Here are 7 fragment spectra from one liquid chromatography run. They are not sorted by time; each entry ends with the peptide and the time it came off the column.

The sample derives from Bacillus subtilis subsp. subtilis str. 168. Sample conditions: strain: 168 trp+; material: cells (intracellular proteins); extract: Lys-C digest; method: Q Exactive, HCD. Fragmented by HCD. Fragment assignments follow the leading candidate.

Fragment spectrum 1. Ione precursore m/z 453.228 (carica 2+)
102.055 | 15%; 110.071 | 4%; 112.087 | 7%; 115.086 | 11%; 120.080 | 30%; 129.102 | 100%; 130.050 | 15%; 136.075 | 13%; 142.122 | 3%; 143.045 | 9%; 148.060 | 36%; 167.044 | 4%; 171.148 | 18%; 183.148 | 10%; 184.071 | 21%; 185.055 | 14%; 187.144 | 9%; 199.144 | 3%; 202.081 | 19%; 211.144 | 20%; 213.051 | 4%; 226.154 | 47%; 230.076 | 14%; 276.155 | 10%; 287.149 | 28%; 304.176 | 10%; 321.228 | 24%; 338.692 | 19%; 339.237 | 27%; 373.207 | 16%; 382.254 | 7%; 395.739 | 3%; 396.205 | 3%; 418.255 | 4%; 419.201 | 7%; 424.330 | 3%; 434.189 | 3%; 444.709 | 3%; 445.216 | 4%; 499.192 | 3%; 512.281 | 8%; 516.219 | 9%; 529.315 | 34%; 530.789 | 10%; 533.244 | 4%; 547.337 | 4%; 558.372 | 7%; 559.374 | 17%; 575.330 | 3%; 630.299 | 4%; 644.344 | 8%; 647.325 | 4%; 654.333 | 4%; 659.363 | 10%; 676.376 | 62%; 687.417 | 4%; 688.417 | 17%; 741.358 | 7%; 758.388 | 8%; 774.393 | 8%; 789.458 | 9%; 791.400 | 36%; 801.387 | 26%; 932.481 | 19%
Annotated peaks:
y1 148.060
y2 276.155
y3 373.207
y4 529.315
y5 676.376
y5^2 338.692
y6 791.400
y6^2 396.205
b2 230.076
b4 533.244
b5 630.299
b6 758.388
y1-H2O 130.050
y4-NH3 512.281
b2-NH3 213.051
b4-NH3 516.219
b6-NH3 741.358
a2 202.081
precursor-NH3^2 444.709
internal RPK 382.254
internal DFR 419.201
imm. E 102.055
imm. R-NH3 112.087
imm. F 120.080
Interpretation: NDFRPKE
Estimated probability: 99%
RT: 18.9 min

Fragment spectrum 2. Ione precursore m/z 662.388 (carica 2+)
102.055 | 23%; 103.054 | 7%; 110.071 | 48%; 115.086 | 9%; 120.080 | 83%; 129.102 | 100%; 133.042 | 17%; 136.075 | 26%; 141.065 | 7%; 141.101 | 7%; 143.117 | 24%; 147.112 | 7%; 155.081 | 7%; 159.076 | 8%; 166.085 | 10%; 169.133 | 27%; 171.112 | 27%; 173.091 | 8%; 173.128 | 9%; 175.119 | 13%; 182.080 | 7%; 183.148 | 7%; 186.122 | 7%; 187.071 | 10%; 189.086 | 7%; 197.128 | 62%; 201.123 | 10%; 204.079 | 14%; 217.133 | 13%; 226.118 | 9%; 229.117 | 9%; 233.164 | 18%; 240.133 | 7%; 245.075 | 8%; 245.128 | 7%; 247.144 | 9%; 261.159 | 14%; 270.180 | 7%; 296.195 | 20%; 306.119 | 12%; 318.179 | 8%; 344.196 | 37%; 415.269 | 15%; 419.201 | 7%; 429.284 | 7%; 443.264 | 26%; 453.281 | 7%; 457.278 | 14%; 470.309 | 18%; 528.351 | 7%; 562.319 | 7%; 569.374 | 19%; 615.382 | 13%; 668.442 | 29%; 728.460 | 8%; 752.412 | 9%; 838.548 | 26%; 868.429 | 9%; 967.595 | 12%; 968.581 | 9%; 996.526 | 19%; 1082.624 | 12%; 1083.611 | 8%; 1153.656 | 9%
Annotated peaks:
y1 175.119
y4 470.309
y5 569.374
y6 668.442
y8 838.548
y9 967.595
y10 1082.624
y11 1153.656
b2 171.112
y4-NH3 453.281
a2 143.117
imm. E 102.055
Interpretation: VAADEGLVVPVVR
Estimated probability: 99%
RT: 86.9 min

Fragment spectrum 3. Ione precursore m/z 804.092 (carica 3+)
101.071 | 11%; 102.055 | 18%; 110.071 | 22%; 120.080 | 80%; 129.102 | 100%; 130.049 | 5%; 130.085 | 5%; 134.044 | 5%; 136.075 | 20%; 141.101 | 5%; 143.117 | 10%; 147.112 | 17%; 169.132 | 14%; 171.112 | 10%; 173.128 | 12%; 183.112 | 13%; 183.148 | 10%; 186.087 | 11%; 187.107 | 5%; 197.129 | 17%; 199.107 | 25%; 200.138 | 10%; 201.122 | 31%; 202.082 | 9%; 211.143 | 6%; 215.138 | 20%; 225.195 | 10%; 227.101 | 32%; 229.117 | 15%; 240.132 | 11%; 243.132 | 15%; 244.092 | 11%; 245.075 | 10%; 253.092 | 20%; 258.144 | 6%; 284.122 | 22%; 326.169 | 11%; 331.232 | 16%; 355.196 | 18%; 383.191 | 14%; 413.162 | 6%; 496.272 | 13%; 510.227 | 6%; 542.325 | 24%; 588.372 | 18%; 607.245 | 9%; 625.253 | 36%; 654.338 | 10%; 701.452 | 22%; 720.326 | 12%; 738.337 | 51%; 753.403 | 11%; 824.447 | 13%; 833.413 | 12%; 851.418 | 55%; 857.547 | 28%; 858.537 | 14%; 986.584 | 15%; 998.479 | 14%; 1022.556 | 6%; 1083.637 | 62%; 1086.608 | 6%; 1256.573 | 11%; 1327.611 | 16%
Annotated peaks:
y1 147.112
y3 331.232
y6 588.372
y7 701.452
y9 857.547
y10 986.584
y11 1083.637
y11^2 542.325
b2 253.092
b5 510.227
b6 625.253
b7 738.337
b8 851.418
b9 998.479
b13 1256.573
b14 1327.611
y1-H2O 129.102
y1-NH3 130.085
b6-H2O 607.245
b7-H2O 720.326
b8-H2O 833.413
internal AV-CO 143.117
internal AV 171.112
internal LS-CO 173.128
internal LS-H2O 183.112
internal GGA 186.087
internal PE-CO 199.107
internal LS 201.122
internal GSG 202.082
internal PE 227.101
internal DI 229.117
internal TGV-H2O 240.132
internal TGV 258.144
internal PEG 284.122
internal PEGV 383.191
internal PEGVL 496.272
imm. E 102.055
imm. H 110.071
imm. F 120.080
Interpretation: DHTGVDILFGSGGAPEGVLSAVALK
Estimated probability: 99%
RT: 143.8 min

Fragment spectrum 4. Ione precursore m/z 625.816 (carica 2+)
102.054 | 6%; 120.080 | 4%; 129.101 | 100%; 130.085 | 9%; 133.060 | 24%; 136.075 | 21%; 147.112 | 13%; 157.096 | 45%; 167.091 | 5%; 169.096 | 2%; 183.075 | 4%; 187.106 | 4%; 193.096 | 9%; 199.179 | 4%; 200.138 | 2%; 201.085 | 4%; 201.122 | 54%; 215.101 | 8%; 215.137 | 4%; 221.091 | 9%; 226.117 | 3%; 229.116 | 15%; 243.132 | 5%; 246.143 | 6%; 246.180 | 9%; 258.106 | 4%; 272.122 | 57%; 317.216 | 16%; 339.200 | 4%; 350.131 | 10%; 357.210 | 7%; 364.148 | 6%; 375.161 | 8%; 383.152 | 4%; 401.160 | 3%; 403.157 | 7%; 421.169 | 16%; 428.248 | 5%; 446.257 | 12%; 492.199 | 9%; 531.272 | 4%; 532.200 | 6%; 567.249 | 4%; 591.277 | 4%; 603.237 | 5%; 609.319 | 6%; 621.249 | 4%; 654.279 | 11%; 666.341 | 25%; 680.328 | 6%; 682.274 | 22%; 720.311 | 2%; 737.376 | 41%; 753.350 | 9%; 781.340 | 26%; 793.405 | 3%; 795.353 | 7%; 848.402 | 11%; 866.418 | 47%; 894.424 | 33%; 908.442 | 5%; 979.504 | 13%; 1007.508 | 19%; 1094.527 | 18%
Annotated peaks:
y1 147.112
y2 246.180
y3 317.216
y4 446.257
y5 609.319
y6 666.341
y7 737.376
y8 866.418
y9 979.504
y10 1094.527
b2 157.096
b3 272.122
y1-NH3 130.085
y4-H2O 428.248
y8-H2O 848.402
a2 129.101
internal EA-H2O 183.075
internal VD-CO 187.106
internal GY-CO 193.096
internal EA 201.085
internal DI-CO 201.122
internal VD 215.101
internal IE-CO 215.137
internal GY 221.091
internal DI 229.116
internal IE 243.132
internal EAG 258.106
internal GYE 350.131
internal YEA 364.148
internal EAGY 421.169
imm. E 102.054
imm. Y 136.075
Interpretation: GVDIEAGYEAVK
Estimated probability: 99%
RT: 76.8 min

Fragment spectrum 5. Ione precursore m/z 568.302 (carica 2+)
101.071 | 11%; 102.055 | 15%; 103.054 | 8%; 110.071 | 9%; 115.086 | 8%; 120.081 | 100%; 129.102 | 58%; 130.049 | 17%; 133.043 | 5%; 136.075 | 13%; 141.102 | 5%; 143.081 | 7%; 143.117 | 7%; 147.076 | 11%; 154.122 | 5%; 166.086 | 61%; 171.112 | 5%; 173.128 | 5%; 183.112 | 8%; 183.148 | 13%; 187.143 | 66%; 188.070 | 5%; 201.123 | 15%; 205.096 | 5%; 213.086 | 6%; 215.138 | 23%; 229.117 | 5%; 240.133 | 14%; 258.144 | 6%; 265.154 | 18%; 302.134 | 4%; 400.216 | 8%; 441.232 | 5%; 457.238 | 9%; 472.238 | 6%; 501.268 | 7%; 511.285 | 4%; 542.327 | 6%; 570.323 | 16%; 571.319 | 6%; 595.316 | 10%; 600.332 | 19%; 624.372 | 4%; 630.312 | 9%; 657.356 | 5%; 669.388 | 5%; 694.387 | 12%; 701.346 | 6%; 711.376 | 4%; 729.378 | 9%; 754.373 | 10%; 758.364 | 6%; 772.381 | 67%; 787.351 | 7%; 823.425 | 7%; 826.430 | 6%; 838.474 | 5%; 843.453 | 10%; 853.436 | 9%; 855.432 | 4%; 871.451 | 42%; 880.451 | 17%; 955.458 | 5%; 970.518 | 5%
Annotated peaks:
y1 166.086
y2 265.154
b2 143.081
b4 400.216
b5 457.238
b6 570.323
b7 657.356
b8 772.381
b9 871.451
b10 970.518
b8-H2O 754.373
b9-H2O 853.436
a2 115.086
a6 542.327
a9 843.453
internal GI-CO 143.117
internal GI 171.112
internal IS-CO 173.128
internal IS-H2O 183.112
internal IS 201.123
internal EK-H2O 240.133
internal EK 258.144
internal SDV 302.134
imm. E 102.055
imm. F 120.081
Interpretation: AAEKGISDVVF
Estimated probability: 99%
RT: 83.1 min

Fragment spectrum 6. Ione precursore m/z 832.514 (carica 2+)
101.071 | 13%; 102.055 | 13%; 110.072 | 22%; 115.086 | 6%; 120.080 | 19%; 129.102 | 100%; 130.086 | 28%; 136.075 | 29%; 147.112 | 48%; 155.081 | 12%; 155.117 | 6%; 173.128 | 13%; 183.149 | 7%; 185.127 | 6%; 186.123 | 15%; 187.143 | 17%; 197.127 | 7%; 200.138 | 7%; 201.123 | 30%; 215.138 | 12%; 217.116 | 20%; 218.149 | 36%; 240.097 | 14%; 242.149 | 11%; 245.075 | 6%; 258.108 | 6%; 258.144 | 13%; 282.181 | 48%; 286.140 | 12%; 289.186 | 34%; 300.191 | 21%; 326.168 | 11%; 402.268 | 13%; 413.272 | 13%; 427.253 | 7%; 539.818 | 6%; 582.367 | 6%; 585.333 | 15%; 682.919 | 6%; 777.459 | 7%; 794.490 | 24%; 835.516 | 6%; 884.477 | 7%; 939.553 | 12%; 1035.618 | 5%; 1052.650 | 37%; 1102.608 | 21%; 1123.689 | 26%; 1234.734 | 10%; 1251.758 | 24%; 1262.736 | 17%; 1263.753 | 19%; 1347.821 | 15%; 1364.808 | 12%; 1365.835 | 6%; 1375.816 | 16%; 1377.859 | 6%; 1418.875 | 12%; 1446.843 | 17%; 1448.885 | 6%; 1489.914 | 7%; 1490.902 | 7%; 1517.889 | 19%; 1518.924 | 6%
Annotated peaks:
y1 147.112
y2 218.149
y3 289.186
y4 402.268
y10 1052.650
y11 1123.689
y12 1251.758
y13^2 682.919
b2 201.123
b3 300.191
b4 413.272
b10^2 539.818
b12 1262.736
b15 1517.889
y1-H2O 129.102
y1-NH3 130.086
y2-H2O 200.138
y10-NH3 1035.618
y12-NH3 1234.734
b3-H2O 282.181
a2 173.128
a15 1489.914
internal LA 185.127
internal PV 197.127
internal LQ 242.149
imm. Q 101.071
Interpretation: LSVLQAPVRNLALAAK
Estimated probability: 99%
RT: 85.5 min

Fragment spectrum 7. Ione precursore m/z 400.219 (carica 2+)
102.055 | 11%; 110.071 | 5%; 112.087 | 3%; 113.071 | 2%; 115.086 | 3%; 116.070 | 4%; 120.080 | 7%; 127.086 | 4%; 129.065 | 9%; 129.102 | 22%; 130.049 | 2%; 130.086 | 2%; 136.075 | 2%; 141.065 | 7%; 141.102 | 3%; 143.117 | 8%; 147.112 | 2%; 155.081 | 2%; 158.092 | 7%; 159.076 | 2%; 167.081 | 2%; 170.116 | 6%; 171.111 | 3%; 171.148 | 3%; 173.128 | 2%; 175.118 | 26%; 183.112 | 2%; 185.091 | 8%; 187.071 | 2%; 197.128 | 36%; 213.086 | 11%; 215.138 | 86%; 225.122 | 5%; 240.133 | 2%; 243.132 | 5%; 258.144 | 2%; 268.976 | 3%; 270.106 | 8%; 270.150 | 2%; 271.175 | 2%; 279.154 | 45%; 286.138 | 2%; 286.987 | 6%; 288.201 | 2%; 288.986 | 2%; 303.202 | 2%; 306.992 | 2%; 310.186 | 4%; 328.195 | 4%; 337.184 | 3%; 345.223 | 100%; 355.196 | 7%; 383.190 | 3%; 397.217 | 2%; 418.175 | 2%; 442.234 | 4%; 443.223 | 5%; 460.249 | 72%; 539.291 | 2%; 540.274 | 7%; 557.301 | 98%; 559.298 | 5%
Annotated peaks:
y1 175.118
y2 288.201
y3 345.223
y4 460.249
y5 557.301
y5^2 279.154
b2 243.132
y1-NH3 158.092
y2-NH3 271.175
y3-NH3 328.195
y4-H2O 442.234
y4-NH3 443.223
y5-H2O 539.291
y5-NH3 540.274
y5-H2O^2 270.150
b2-H2O 225.122
a1 102.055
a2 215.138
internal GI-CO 143.117
internal GI 171.111
internal PD-CO 185.091
internal PD 213.086
internal PDG 270.106
internal DGI 286.138
internal LPDG 383.190
imm. R-NH3 112.087
Interpretation: ELPDGIR
Estimated probability: 99%
RT: 54.2 min